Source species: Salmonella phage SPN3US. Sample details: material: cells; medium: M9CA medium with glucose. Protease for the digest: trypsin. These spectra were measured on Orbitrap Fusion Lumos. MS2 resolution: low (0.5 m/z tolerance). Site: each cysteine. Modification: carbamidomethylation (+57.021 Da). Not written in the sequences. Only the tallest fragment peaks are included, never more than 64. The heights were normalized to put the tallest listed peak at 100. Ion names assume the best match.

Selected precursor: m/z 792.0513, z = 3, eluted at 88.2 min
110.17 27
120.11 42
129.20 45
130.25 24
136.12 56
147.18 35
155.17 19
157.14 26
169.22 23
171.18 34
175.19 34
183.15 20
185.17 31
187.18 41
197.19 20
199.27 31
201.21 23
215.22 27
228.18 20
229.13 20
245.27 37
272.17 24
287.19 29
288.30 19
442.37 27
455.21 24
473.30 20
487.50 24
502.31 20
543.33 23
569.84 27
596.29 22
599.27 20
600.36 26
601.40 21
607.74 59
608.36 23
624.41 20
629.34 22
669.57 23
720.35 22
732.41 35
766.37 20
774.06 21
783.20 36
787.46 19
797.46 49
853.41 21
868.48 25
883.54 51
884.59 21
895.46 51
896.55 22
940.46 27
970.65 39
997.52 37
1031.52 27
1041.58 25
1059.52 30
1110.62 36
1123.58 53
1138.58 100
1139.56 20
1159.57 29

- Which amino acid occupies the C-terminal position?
  The residue is arginine (R).

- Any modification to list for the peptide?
  Yes. To report: oxidation on M3.

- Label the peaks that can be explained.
  m/z 175.19: y1
m/z 288.30: y2
m/z 766.37: y6
m/z 853.41: y7
m/z 940.46: y8
m/z 1041.58: y9
m/z 1138.58: y10
m/z 569.84: y10^2
m/z 732.41: b6
m/z 895.46: b7
m/z 1123.58: b9
m/z 157.14: y1-H2O
m/z 197.19: b2-NH3
m/z 129.20: a1
m/z 120.11: immonium F
m/z 136.12: immonium Y
m/z 896.55: b7 iso1
m/z 1139.56: y10 iso1

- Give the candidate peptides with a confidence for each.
  RGM(ox)EIEYVELPTSSFAEMIR
Assignment confidence: near certain

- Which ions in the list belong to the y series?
  y1, y2, y6, y7, y8, y9 and y10.

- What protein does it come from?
  Uncharacterized protein (SPN3US_0135, G5DEM8), residues 84 to 103.

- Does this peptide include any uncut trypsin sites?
  Missed sites: 1, after R1.

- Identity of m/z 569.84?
  The ion at m/z 569.84 is y10^2, corresponding to the last 10 residues (PTSSFAEMIR), charge 2+.